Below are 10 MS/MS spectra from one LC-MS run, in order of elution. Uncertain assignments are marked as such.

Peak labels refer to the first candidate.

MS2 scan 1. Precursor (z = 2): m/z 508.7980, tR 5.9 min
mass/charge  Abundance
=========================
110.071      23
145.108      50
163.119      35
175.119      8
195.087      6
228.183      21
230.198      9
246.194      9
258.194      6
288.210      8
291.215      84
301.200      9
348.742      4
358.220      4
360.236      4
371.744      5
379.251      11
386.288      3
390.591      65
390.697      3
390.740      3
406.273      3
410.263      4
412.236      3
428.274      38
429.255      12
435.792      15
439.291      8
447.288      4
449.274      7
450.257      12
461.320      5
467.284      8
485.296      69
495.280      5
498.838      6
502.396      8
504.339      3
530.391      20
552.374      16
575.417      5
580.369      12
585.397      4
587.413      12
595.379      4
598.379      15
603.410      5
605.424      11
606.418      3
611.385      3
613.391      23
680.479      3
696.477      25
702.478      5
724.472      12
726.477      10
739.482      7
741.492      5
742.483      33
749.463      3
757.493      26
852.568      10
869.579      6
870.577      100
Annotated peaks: none made
Putative peptide: no peptide assigned

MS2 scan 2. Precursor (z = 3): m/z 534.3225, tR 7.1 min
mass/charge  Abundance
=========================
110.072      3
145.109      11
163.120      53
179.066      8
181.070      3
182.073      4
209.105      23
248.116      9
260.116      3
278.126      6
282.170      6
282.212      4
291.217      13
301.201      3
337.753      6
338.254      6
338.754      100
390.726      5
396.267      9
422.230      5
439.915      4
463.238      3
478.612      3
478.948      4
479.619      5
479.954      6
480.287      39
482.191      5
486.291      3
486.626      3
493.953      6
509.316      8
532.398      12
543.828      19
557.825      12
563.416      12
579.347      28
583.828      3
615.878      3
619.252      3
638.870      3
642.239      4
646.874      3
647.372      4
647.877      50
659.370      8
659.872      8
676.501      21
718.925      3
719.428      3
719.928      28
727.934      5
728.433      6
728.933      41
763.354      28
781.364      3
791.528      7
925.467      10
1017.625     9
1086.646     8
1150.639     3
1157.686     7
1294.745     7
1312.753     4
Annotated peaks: none made
Putative peptide: not identified

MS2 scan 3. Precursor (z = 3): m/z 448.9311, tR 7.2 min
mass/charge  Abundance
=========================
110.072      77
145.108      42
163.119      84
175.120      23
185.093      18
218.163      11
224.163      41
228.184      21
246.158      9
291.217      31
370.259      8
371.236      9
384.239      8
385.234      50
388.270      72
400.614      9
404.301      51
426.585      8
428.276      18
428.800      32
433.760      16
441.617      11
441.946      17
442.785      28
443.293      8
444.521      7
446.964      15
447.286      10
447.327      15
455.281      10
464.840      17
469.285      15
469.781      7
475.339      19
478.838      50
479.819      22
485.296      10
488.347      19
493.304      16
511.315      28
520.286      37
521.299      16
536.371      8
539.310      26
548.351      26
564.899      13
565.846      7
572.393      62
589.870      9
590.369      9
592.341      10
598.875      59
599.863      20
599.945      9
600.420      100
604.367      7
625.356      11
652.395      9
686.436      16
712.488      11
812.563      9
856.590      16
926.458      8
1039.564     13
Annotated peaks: 291.22: y1; 428.28: y2; 539.31: b4; 652.40: b5; 384.24: b3-H2O; 521.30: b4-H2O; 110.07: immonium H; 145.11: tag ion
Putative peptide: (itraq4)-GLSHLHQHK(itraq4) (confidence 25%) / (itraq4)-TFDAPPALPK(itraq4) (confidence 5%) / anything else (confidence 70%)

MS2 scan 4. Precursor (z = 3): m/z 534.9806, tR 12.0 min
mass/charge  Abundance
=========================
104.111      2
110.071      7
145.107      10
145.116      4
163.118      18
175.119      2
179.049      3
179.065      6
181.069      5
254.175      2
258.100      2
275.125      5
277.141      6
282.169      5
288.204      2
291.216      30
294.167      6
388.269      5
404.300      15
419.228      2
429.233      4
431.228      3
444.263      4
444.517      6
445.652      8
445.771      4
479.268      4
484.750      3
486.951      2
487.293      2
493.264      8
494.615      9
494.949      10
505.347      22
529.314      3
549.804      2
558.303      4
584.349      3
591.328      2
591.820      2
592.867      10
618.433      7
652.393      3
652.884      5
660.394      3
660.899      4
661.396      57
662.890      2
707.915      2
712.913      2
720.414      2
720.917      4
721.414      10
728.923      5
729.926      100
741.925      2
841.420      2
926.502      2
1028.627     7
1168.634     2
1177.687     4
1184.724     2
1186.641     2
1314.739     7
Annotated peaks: none made
Putative peptide: no reliable match

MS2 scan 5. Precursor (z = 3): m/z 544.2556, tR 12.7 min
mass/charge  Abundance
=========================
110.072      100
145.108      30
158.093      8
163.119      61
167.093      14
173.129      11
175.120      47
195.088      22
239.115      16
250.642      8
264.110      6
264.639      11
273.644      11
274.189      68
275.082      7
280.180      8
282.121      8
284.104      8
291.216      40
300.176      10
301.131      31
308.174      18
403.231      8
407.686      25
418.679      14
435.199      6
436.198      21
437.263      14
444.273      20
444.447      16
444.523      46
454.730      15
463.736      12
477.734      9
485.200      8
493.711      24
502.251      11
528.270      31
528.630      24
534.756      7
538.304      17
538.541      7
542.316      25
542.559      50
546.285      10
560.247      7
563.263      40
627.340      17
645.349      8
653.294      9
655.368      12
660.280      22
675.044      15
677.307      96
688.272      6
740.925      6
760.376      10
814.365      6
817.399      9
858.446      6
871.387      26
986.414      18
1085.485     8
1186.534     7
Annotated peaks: none made
Putative peptide: no confident match

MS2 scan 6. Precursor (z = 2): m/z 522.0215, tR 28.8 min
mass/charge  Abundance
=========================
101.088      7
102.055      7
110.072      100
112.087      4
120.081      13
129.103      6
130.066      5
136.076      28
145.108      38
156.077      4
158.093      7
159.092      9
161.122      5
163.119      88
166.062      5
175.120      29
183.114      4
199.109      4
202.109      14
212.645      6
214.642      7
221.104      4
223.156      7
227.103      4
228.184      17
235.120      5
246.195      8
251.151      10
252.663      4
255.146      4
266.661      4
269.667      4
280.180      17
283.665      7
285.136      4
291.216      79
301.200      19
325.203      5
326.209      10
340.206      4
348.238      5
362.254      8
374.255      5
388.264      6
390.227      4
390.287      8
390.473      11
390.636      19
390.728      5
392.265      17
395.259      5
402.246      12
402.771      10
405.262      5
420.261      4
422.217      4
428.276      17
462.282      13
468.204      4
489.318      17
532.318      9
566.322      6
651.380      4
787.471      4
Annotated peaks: none made
Putative peptide: no peptide assigned

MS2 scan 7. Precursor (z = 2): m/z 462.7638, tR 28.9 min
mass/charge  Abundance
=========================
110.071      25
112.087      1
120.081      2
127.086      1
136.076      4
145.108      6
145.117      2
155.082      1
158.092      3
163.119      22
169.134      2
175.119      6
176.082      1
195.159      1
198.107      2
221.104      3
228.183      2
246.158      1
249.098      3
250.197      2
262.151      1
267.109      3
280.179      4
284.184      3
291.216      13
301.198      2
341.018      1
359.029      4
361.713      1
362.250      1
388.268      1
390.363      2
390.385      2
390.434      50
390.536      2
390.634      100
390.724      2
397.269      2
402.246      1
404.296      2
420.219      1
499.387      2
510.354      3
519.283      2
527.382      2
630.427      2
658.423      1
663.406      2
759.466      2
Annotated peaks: none made
Putative peptide: none found

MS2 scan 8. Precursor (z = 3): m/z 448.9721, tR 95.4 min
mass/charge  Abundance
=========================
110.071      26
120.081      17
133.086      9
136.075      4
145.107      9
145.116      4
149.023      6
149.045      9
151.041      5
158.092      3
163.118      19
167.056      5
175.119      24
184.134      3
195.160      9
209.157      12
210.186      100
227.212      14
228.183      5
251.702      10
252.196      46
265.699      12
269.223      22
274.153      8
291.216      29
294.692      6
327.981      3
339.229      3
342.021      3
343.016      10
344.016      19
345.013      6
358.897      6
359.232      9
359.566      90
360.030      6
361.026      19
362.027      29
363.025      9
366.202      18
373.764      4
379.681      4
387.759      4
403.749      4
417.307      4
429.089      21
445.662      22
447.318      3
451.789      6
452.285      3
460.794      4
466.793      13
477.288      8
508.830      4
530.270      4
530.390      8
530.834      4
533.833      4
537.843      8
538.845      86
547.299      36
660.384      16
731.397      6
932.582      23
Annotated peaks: none made
Putative peptide: no reliable match

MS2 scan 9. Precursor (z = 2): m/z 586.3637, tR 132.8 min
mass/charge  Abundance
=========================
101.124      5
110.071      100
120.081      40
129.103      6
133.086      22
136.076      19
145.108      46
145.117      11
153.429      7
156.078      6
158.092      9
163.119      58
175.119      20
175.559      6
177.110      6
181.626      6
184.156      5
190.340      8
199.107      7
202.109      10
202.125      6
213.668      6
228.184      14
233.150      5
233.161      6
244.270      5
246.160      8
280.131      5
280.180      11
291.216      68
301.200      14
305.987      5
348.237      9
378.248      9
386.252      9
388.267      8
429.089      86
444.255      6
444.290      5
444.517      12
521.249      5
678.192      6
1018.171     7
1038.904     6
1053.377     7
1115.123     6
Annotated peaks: none made
Putative peptide: no peptide assigned

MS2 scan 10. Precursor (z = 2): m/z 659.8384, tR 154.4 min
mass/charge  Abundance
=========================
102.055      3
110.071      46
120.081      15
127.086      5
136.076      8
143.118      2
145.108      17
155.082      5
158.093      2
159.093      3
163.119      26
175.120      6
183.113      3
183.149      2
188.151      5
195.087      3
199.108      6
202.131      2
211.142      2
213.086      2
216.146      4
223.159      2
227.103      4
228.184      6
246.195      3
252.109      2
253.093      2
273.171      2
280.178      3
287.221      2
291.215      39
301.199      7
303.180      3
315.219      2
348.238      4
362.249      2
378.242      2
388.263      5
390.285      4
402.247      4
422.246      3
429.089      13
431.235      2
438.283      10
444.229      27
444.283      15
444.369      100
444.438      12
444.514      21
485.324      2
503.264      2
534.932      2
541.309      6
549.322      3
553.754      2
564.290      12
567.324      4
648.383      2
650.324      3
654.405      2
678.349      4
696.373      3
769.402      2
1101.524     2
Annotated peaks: none made
Putative peptide: no confident match

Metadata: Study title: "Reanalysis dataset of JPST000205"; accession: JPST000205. Origin (species): Homo sapiens. Quantitative proteomics comparing a metastatic clone of the colorectal cancer cell line HCT116 with its non-metastatic parent clone. Samples were iTRAQ 4-plex labelled (metastatic: 116/117. iTRAQ 4-plex labelled peptides from HCT116 clones, SCX fractionation, reversed-phase LC-MS/MS on LTQ Orbitrap Velos with HCD (and CID) fragmentation. Sample conditions: strain: HCT116; material: cells; health: colorectal cancer; itraq mix: metastatic clone (116, 117) vs non-metastatic parent clone (114, 115). Digestion of the proteins employed trypsin. Instrument of acquisition: LTQ Orbitrap Velos.